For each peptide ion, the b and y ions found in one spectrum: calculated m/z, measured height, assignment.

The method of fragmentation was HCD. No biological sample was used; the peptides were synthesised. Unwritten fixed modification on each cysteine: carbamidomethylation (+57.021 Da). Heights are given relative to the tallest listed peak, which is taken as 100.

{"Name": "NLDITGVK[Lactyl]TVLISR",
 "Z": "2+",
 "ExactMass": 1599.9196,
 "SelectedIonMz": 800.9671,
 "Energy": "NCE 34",
 "peaks": {"175.12": [15, "y_1"], "228.13": [68, "b_2"], "262.15": [14, "y_2"], "343.16": [44, "b_3"], "375.24": [9, "y_3"], "456.25": [5, "b_4"], "488.32": [10, "y_4"], "557.29": [4, "b_5"], "587.39": [6, "y_5"], "614.31": [2, "b_6"], "688.44": [19, "y_6"], "888.55": [44, "y_7"], "987.62": [13, "y_8"], "1044.64": [73, "y_9"], "1145.69": [100, "y_10"], "1258.77": [25, "y_11"], "1373.80": [38, "y_12"]}}

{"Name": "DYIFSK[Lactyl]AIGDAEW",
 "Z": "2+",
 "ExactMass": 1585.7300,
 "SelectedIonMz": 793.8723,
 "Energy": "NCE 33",
 "peaks": {"205.10": [100, "y_1"], "279.10": [93, "b_2"], "334.14": [13, "y_2"], "392.18": [54, "b_3"], "405.18": [5, "y_3"], "539.25": [10, "b_4"], "577.23": [4, "y_5"], "626.28": [3, "b_5"], "690.31": [7, "y_6"], "761.35": [4, "y_7"], "826.40": [10, "b_6"], "897.44": [19, "b_7"]}}

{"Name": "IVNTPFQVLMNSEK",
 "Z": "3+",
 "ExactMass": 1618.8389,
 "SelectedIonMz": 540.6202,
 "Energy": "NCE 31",
 "peaks": {"147.11": [21, "y_1"], "213.16": [28, "b_2"], "276.16": [4, "y_2"], "304.64": [4, "y_5^2"], "327.20": [8, "b_3"], "363.19": [23, "y_3"], "428.25": [40, "b_4"], "474.74": [6, "y_8^2"], "477.23": [20, "y_4"], "525.30": [11, "b_5"], "548.28": [1, "y_9^2"], "596.81": [8, "y_10^2"], "608.27": [100, "y_5"], "672.37": [8, "b_6"], "721.35": [78, "y_6"], "800.43": [7, "b_7"], "820.42": [50, "y_7"], "899.50": [3, "b_8"], "948.48": [23, "y_8"], "1192.60": [3, "y_10"]}}

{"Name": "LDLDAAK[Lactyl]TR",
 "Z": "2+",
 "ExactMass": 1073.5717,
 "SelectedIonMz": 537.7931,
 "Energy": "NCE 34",
 "peaks": {"175.12": [100, "y_1"], "229.12": [31, "b_2"], "276.17": [6, "y_2"], "457.23": [2, "b_4"], "476.28": [13, "y_3"], "547.32": [26, "y_4"], "618.36": [47, "y_5"], "733.38": [56, "y_6"], "846.47": [34, "y_7"], "961.49": [25, "y_8"]}}

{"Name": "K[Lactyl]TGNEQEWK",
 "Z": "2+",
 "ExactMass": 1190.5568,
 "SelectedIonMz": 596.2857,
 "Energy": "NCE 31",
 "peaks": {"147.11": [53, "y_1"], "302.17": [31, "b_2"], "333.19": [48, "y_2"], "462.23": [10, "y_3"], "473.24": [8, "b_4"], "590.29": [20, "y_4"], "602.28": [8, "b_5"], "719.34": [12, "y_5"], "730.34": [5, "b_6"], "833.38": [16, "y_6"], "859.38": [5, "b_7"], "890.40": [100, "y_7"], "991.45": [46, "y_8"], "1045.46": [2, "b_8"]}}

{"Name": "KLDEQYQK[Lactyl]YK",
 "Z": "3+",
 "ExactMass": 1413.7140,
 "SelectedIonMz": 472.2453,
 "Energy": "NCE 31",
 "peaks": {"147.11": [72, "y_1"], "242.19": [9, "b_2"], "243.63": [1, "b_4^2"], "255.65": [3, "y_3^2"], "310.18": [48, "y_2"], "319.68": [2, "y_4^2"], "357.21": [16, "b_3"], "465.24": [8, "y_6^2"], "486.26": [21, "b_4"], "510.29": [100, "y_3"], "587.27": [3, "y_8^2"], "614.31": [32, "b_5"], "638.35": [47, "y_4"], "777.38": [14, "b_6"], "801.41": [28, "y_5"], "905.44": [9, "b_7"]}}

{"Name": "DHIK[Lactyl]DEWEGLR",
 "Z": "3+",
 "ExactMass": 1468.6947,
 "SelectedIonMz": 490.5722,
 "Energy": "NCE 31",
 "peaks": {"127.05": [1, "b_2^2"], "144.61": [1, "y_2^2"], "175.12": [44, "y_1"], "237.64": [1, "y_4^2"], "253.09": [52, "b_2"], "283.65": [5, "b_4^2"], "288.20": [26, "y_2"], "330.68": [4, "y_5^2"], "341.16": [12, "b_5^2"], "345.22": [88, "y_3"], "366.18": [32, "b_3"], "395.20": [5, "y_6^2"], "474.27": [100, "y_4"], "498.72": [1, "b_7^2"], "566.29": [23, "b_4"], "660.35": [25, "y_5"], "681.32": [31, "b_5"], "789.39": [5, "y_6"], "810.36": [45, "b_6"], "904.42": [2, "y_7"], "996.44": [11, "b_7"]}}

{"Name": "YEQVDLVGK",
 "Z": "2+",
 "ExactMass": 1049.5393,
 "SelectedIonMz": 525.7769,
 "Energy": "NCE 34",
 "peaks": {"147.11": [20, "y_1"], "204.13": [64, "y_2"], "293.11": [47, "b_2"], "303.20": [38, "y_3"], "416.29": [28, "y_4"], "531.31": [43, "y_5"], "630.38": [38, "y_6"], "758.44": [55, "y_7"], "887.48": [26, "y_8"], "904.44": [100, "b_8"]}}

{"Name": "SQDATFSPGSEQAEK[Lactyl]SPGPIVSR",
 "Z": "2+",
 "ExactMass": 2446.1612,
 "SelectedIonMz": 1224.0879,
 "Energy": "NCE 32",
 "peaks": {"175.12": [20, "y_1"], "216.10": [15, "b_2"], "262.15": [36, "y_2"], "331.12": [32, "b_3"], "361.22": [13, "y_3"], "402.16": [18, "b_4"], "474.30": [1, "y_4"], "503.21": [17, "b_5"], "571.36": [4, "y_5"], "628.38": [7, "y_6"], "650.28": [13, "b_6"], "725.43": [100, "y_7"], "737.31": [8, "b_7"], "812.46": [59, "y_8"], "855.94": [50, "y_16^2"], "899.45": [22, "y_17^2"], "972.99": [10, "y_18^2"], "978.42": [1, "b_10"], "987.44": [4, "b_19^2"], "1012.58": [19, "y_9"], "1023.51": [1, "y_19^2"], "1141.62": [11, "y_10"], "1180.57": [1, "y_22^2"], "1212.66": [17, "y_11"], "1235.52": [1, "b_12"], "1306.55": [2, "b_13"], "1340.72": [8, "y_12"], "1469.76": [3, "y_13"], "1556.79": [2, "y_14"], "1613.81": [11, "y_15"], "1710.87": [51, "y_16"], "1722.75": [1, "b_16"], "1797.90": [24, "y_17"], "1944.97": [4, "y_18"]}}

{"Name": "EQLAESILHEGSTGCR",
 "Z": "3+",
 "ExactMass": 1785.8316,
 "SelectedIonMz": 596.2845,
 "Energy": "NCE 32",
 "peaks": {"175.12": [23, "y_1"], "258.11": [31, "b_2"], "335.15": [2, "y_2"], "371.19": [12, "b_3"], "392.17": [14, "y_3"], "442.23": [1, "b_4"], "452.19": [30, "y_8^2"], "493.22": [5, "y_4"], "508.73": [12, "y_9^2"], "565.27": [4, "y_10^2"], "580.25": [4, "y_5"], "608.79": [58, "y_11^2"], "637.27": [30, "y_6"], "673.31": [54, "y_12^2"], "708.83": [100, "y_13^2"], "765.37": [77, "y_14^2"], "766.31": [35, "y_7"], "903.37": [53, "y_8"], "1016.46": [26, "y_9"], "1021.53": [4, "b_9"], "1216.57": [3, "y_11"], "1416.65": [2, "y_13"]}}

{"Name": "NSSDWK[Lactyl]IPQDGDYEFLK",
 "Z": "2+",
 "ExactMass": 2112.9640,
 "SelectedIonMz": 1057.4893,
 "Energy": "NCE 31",
 "peaks": {"147.11": [24, "y_1"], "202.08": [5, "b_2"], "260.20": [3, "y_2"], "289.11": [4, "b_3"], "404.14": [9, "b_4"], "407.27": [1, "y_3"], "536.31": [2, "y_4"], "590.22": [13, "b_5"], "606.28": [1, "y_10^2"], "699.37": [14, "y_5"], "708.31": [1, "b_12^2"], "790.34": [15, "b_6"], "814.40": [1, "y_6"], "871.42": [8, "y_7"], "903.42": [8, "b_7"], "913.44": [2, "y_14^2"], "956.95": [2, "y_15^2"], "984.44": [1, "b_16^2"], "986.45": [3, "y_8"], "1114.51": [5, "y_9"], "1128.53": [1, "b_9"], "1211.56": [100, "y_10"], "1243.56": [2, "b_10"], "1324.64": [21, "y_11"], "1415.61": [1, "b_12"], "1524.76": [1, "y_12"], "1825.86": [1, "y_14"]}}

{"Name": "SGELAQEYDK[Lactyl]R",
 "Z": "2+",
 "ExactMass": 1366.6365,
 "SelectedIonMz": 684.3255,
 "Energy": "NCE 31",
 "peaks": {"145.06": [33, "b_2"], "175.12": [18, "y_1"], "274.10": [100, "b_3"], "375.24": [44, "y_2"], "387.19": [18, "b_4"], "455.72": [2, "y_6^2"], "458.22": [14, "b_5"], "490.26": [15, "y_3"], "547.78": [3, "y_8^2"], "586.28": [1, "b_6"], "612.30": [4, "y_9^2"], "653.33": [28, "y_4"], "715.33": [1, "b_7"], "782.37": [37, "y_5"], "910.43": [48, "y_6"], "981.46": [77, "y_7"], "993.42": [1, "b_9"], "1094.55": [13, "y_8"], "1223.59": [2, "y_9"]}}

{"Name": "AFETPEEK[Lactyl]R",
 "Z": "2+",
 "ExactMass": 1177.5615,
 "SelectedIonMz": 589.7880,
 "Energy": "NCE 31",
 "peaks": {"175.12": [100, "y_1"], "219.11": [58, "b_2"], "348.16": [26, "b_3"], "365.69": [42, "y_5^2"], "375.24": [20, "y_2"], "416.21": [11, "y_6^2"], "449.20": [8, "b_4"], "504.28": [9, "y_3"], "554.27": [13, "y_8^2"], "633.32": [18, "y_4"], "675.30": [6, "b_6"], "730.37": [95, "y_5"], "831.42": [19, "y_6"], "960.46": [41, "y_7"], "1004.46": [1, "b_8"]}}